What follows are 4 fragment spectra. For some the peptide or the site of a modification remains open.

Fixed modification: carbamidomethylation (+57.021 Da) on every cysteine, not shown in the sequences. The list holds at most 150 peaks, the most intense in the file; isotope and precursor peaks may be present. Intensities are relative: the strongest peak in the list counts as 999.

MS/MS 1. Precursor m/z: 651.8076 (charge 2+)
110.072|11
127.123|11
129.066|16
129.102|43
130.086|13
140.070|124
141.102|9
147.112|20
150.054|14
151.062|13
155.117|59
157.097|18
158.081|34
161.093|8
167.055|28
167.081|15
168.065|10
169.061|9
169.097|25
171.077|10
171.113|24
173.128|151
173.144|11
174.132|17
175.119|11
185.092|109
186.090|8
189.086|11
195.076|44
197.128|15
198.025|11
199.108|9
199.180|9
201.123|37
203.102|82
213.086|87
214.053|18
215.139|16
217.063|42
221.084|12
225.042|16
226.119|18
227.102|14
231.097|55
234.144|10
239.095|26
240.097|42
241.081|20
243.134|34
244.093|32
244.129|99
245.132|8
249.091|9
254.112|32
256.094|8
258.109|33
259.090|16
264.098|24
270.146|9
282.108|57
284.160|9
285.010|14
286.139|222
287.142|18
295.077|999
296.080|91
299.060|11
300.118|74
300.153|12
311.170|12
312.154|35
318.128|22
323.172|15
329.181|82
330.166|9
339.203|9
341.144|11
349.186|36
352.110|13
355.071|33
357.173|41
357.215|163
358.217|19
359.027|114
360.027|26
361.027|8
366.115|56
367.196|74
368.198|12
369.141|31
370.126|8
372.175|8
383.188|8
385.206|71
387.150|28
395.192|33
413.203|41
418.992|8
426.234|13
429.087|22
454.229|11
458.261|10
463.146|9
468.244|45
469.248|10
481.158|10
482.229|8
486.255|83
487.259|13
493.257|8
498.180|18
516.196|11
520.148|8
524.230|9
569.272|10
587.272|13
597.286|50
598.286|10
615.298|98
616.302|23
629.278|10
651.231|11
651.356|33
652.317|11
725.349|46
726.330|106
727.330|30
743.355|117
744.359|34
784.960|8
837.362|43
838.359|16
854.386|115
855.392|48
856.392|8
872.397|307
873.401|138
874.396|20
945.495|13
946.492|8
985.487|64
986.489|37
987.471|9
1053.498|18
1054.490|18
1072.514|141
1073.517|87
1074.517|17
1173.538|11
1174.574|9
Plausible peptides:
  ETSIEQEELN[Ammonia-loss]K (confidence 0.75)
Neutral mass: 1301.601 Da
Explained peaks: 129.102 is y1-18; 130.086 is y1-17; 147.112 is y1; 203.102 is a2; 213.086 is b2-18; 226.119 is y2-18; 227.102 is y2-17; 231.097 is b2; 244.129 is y2; 245.132 is y2 13C; 300.118 is b3-18; 312.154 is int SIE-18; 318.128 is b3; 330.166 is int SIE; 339.203 is y3-18; 357.215 is y3; 358.217 is y3 13C; 369.141 is int EQE-18; 372.175 is int EEL; 387.150 is int EQE; 413.203 is b4-18; 468.244 is y4-18; 469.248 is y4-18 13C; 486.255 is y4; 487.259 is y4 13C; 516.196 is int EQEE; 597.286 is y5-18; 598.286 is y5-18 13C; 615.298 is y5; 616.302 is y5 13C; 725.349 is y6-18; 726.330 is y6-17; 727.330 is y6-17 13C; 743.355 is y6; 744.359 is y6 13C; 854.386 is y7-18; 855.392 is y7-18 13C; 856.392 is y7-18 13C2; 872.397 is y7; 873.401 is y7 13C; 874.396 is y7 13C2; 985.487 is y8; 986.489 is y8 13C; 1072.514 is y9; 1073.517 is y9 13C; 1074.517 is y9 13C2

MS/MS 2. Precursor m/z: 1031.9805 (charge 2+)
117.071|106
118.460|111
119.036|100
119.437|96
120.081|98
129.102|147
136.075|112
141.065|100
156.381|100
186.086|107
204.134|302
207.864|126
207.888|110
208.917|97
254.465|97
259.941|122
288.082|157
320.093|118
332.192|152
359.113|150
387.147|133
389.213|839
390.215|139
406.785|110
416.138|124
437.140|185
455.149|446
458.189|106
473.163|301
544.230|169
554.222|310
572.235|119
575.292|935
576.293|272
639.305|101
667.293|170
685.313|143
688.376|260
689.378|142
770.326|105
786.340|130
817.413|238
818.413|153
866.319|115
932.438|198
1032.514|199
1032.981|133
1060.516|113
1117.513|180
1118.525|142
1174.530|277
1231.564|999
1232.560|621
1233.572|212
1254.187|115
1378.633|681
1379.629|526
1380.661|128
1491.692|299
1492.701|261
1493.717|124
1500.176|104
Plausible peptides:
  GGAGN[Deamidated]DVLFGGGGADELWGGAGK (confidence 0.95)
PTMs: deamidation on N5; Formula: C89H131N25O32; Calculated monoisotopic mass: 2061.9392 Da; Explained intensity: 69%; Backbone bonds with an ion: 14 of 22; Neutral mass: 2061.946 Da
Explained peaks: 120.081 is immonium F; 129.102 is y1-18; 186.086 is b3; 204.134 is y2; 288.082 is int GN[Deamidated]D; 332.192 is y4; 387.147 is int GN[Deamidated]DV; 389.213 is y5; 390.215 is y5 13C; 455.149 is b6-18; 473.163 is b6; 544.230 is a7; 554.222 is b7-18; 572.235 is b7; 575.292 is y6; 576.293 is y6 13C; 685.313 is b8; 688.376 is y7; 689.378 is y7 13C; 817.413 is y8; 818.413 is y8 13C; 932.438 is y9; 1117.513 is y12; 1118.525 is y12 13C; 1174.530 is y13; 1231.564 is y14; 1232.560 is y14 13C; 1233.572 is y14 13C2; 1378.633 is y15; 1379.629 is y15 13C

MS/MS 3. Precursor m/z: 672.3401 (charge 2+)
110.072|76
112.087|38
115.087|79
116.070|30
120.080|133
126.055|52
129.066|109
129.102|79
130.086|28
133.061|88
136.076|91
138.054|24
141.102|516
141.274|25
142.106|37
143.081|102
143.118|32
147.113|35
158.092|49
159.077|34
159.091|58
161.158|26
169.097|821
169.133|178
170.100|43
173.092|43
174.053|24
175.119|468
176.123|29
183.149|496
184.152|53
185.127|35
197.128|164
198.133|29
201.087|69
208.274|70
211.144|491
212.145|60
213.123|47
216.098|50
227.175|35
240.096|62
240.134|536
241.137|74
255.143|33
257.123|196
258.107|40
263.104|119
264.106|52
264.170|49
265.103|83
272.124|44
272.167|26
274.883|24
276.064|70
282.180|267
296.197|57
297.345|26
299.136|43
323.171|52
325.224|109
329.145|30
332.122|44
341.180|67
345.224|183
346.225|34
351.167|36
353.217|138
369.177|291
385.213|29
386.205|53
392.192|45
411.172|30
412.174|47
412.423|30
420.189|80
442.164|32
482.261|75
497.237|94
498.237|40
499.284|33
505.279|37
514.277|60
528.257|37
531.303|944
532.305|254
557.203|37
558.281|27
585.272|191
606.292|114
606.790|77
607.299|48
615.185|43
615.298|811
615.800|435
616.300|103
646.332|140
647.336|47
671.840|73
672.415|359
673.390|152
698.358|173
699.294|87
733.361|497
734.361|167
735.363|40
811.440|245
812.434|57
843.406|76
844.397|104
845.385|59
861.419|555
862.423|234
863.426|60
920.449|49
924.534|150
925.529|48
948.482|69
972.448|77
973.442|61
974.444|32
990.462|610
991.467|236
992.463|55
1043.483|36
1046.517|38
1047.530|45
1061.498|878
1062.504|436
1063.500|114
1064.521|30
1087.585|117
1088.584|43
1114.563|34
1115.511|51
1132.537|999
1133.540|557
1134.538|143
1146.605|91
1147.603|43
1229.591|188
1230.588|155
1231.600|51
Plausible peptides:
  LPAAEQSDWGLR selected as M+1 (confidence 0.99)
PTMs: none; Formula: C59H91N17O19; Calculated monoisotopic mass: 1341.6677 Da; Explained intensity: 75%; Backbone bonds with an ion: 10 of 11; Neutral mass: 1342.666 Da (M+1 peak)
Explained peaks: 112.087 is immonium R-17; 115.087 is int AA-28; 141.102 is int PA-28; 142.106 is int PA-28 13C; 143.081 is int AA; 158.092 is y1-17; 159.091 is immonium W; 169.097 is int PA; 170.100 is int PA 13C; 173.092 is int AE-28; 175.119 is y1; 176.123 is y1 13C; 183.149 is a2; 184.152 is a2 13C; 201.087 is int AE; 211.144 is b2; 212.145 is b2 13C; 216.098 is int QS; 240.096 is int EQ-18; 240.134 is int PAA; 241.137 is int PAA 13C; 258.107 is int EQ; 264.170 is b3-18; 272.124 is int AAE; 282.180 is b3; 325.224 is a4; 329.145 is int AEQ; 345.224 is y3; 346.225 is y3 13C; 353.217 is b4; 369.177 is int PAAE; 482.261 is b5; 497.237 is int PAAEQ; 498.237 is int PAAEQ 13C; 514.277 is y4-17; 531.303 is y4; 532.305 is y4 13C; 606.292 is y11-18^2; 606.790 is y11-18^2 13C; 615.298 is y11^2; 615.800 is y11^2 13C; 616.300 is y11^2 13C2; 646.332 is y5; 647.336 is y5 13C; 671.840 is precursor^2; 733.361 is y6; 734.361 is y6 13C; 735.363 is y6 13C2; 843.406 is y7-18; 844.397 is y7-17; 861.419 is y7; 862.423 is y7 13C; 863.426 is y7 13C2; 972.448 is y8-18; 973.442 is y8-18 13C; 974.444 is y8-18 13C2; 990.462 is y8; 991.467 is y8 13C; 992.463 is y8 13C2; 1043.483 is y9-18; 1061.498 is y9; 1062.504 is y9 13C; 1063.500 is y9 13C2; 1115.511 is y10-17; 1132.537 is y10; 1133.540 is y10 13C; 1134.538 is y10 13C2; 1229.591 is y11; 1230.588 is y11 13C; 1231.600 is y11 13C2

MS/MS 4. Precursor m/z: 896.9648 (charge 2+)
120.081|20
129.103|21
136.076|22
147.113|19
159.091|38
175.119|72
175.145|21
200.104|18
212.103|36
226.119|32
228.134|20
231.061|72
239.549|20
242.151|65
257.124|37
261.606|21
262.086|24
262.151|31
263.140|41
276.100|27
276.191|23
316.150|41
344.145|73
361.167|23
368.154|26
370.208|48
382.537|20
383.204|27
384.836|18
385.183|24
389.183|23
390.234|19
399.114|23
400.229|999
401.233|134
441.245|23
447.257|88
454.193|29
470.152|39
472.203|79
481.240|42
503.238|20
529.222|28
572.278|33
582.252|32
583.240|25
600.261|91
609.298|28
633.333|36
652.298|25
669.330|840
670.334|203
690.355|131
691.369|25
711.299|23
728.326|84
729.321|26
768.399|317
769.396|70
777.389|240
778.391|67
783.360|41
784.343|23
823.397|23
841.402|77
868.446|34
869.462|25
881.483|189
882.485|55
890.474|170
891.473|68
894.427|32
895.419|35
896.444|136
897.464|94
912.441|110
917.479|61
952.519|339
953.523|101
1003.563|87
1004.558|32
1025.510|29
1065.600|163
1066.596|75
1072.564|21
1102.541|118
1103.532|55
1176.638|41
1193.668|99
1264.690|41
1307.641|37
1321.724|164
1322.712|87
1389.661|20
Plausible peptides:
  N[Deamidated]DLQGAQLAIVPGDPQR (confidence 0.99)
PTMs: deamidation on N1; Formula: C76H125N23O27; Calculated monoisotopic mass: 1791.9115 Da; Explained intensity: 67%; Backbone bonds with an ion: 13 of 16; Neutral mass: 1791.915 Da
Explained peaks: 175.119 is y1; 200.104 is int AQ; 226.119 is int PQ; 231.061 is b2; 242.151 is int LQ; 257.124 is int QGA; 316.150 is a3; 344.145 is b3; 370.208 is int LQGA; 383.204 is y3-17; 385.183 is int QGAQ; 400.229 is y3; 401.233 is y3 13C; 441.245 is y8^2; 454.193 is b4-18; 472.203 is b4; 529.222 is b5; 572.278 is y5; 582.252 is b6-18; 583.240 is b6-17; 600.261 is b6; 652.298 is y6-17; 669.330 is y6; 670.334 is y6 13C; 711.299 is b7-17; 728.326 is b7; 768.399 is y7; 769.396 is y7 13C; 823.397 is b8-18; 841.402 is b8; 881.483 is y8; 882.485 is y8 13C; 894.427 is b9-18; 912.441 is b9; 952.519 is y9; 953.523 is y9 13C; 1065.600 is y10; 1066.596 is y10 13C; 1176.638 is y11-17; 1193.668 is y11; 1264.690 is y12; 1321.724 is y13

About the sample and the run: Enzymatic digestion was performed using trypsin. Instrument: Q Exactive; fragmentation: HCD.